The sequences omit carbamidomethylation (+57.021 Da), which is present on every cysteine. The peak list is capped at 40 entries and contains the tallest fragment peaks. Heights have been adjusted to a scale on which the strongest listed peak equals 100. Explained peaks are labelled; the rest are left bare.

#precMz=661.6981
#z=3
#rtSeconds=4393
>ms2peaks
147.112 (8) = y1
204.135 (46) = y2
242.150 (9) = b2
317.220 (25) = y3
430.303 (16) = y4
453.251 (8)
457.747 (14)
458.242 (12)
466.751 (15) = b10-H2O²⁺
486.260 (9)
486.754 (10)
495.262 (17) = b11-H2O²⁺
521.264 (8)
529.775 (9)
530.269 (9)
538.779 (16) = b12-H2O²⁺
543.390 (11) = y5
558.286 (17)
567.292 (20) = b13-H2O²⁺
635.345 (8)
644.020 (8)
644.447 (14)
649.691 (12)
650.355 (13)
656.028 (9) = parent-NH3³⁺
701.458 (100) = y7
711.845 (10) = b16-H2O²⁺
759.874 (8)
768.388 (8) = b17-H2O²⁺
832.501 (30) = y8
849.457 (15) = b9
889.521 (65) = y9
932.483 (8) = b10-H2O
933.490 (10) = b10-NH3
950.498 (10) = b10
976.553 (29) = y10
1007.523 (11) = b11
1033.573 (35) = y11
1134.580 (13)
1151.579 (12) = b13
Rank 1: QLVHSLGGGTGSGMGTLLLGK
Posterior probability: 99%
Modifications: none | Molecular formula: C85H147N25O27S | Calculated monoisotopic mass: 1982.0619 Da | Mass error: +5.3 ppm | Backbone bonds with an ion: 12 of 20 | Cleavage: one end was not made by the enzyme | Residues whose order the peaks leave open: Q1-L2, V3-G9, G15-T16

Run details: Peptides were generated by digestion with trypsin. How were the spectra acquired? On Orbitrap Fusion Lumos, using HCD.